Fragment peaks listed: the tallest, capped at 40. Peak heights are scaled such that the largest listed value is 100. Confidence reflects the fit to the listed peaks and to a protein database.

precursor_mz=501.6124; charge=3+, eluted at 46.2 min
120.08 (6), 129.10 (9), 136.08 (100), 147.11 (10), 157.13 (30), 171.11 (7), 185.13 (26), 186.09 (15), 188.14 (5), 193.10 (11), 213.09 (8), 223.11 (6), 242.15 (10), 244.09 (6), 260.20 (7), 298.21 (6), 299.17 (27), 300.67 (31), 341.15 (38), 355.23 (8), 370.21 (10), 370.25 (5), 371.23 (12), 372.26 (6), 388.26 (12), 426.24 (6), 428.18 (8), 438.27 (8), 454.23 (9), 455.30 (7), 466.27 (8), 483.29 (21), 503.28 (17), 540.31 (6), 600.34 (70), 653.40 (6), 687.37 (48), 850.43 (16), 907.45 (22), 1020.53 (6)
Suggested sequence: LAIGQLGYSPDQLK
Chance of being right: 0.99
PTMs: none
Monoisotopic mass: 1501.8140 Da
Error: +0.9 ppm
Share of listed intensity explained: 92%
Backbone bonds with an ion: 12 of 13
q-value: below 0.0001
Residues the ladder does not order: L1-A2
Interpreted peaks:
129.10 y1-18
136.08 Y immonium
147.11 y1
157.13 a2
171.11 int. IG
185.13 b2
186.09 int. GQ
213.09 int. PD
242.15 int. QL
244.09 int. DQ
260.20 y2
298.21 b3
299.17 int. IGQ
300.67 y5^2
341.15 int. PDQ
355.23 b4
370.21 int. AIGQ
370.25 y3-18
371.23 y3-17
388.26 y3
428.18 int. SPDQ
454.23 y8^2
455.30 a5
466.27 b5-17
483.29 b5
503.28 y4
600.34 y5
653.40 b7
687.37 y6
850.43 y7
907.45 y8
1020.53 y9

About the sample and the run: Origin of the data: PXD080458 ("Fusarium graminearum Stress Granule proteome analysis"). Species: Fusarium graminearum. The digestion used trypsin. Which instrument? Q Exactive.